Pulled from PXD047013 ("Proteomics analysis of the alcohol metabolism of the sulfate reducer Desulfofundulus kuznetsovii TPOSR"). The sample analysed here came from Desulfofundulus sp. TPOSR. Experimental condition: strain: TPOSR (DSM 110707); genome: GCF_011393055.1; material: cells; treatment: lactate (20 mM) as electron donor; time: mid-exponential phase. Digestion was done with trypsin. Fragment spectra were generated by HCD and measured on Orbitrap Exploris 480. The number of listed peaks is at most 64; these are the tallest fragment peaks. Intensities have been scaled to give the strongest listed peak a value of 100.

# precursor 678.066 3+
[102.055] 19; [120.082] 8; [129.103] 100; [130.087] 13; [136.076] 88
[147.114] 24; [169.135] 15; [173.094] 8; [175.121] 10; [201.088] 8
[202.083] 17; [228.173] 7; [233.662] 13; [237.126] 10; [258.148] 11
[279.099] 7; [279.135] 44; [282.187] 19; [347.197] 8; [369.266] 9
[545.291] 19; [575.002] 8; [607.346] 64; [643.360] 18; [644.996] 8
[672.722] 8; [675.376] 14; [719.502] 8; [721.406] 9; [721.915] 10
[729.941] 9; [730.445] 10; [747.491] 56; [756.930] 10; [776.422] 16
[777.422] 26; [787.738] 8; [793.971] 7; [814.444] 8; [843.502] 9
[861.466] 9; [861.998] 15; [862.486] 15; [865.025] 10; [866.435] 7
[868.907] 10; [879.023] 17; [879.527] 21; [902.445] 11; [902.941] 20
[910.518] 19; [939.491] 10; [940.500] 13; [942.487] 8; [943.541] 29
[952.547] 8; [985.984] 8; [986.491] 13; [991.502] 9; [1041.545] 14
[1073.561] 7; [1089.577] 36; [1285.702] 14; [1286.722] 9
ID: RIVPPLAPVPFRDQVAEK
Match confidence: confident, 99%
Modified residues: none; Calculated mass: 2031.1629 Da; Matched intensity: 44%; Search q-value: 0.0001; Protein: Glycolate oxidase iron-sulfur subunit (SAMN02745219_02945, A0A1M6KQL2); Position in protein: 153-170; Observed mass: 2031.176 Da; Order taken from the database: R1-V3, L6-A7, P8-V9, P10-D13
Labelled peaks: 147.114 (y1+), 347.197 (y3+), 1089.577 (y9+), 545.291 (y9++), 1285.702 (y11+), 643.360 (y11++), 369.266 (b3+), 233.662 (b4++), 282.187 (b5++), 747.491 (b7+), 729.941 (b13++), 793.971 (b14++), 843.502 (b15++), 879.023 (b16++), 943.541 (b17++), 129.103 (y1-H2O+), 130.087 (y1-NH3+), 258.148 (y2-H2O+), 719.502 (a7+), 102.055 (Imm-E), 120.082 (Imm-F), 730.445 (b13++ isotope), 879.527 (b16++ isotope)